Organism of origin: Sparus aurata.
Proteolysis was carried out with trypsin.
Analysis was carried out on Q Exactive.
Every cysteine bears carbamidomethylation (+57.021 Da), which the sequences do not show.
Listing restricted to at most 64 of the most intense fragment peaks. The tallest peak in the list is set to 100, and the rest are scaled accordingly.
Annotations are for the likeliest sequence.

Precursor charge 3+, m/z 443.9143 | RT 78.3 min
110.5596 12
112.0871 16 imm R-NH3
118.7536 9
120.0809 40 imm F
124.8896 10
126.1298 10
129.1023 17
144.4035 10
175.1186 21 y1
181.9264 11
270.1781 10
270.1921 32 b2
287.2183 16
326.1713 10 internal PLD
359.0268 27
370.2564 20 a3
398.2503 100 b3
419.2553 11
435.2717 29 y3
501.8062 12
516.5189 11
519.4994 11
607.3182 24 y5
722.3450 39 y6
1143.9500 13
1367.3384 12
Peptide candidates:
1) RLQPLDGDIFR: secure, 99%
Formula: C59H96N18O17
Theoretical neutral mass: 1328.7201 Da
Precursor error: +0.7 ppm
Share of listed intensity explained: 62%
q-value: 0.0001
Organism: Sparus aurata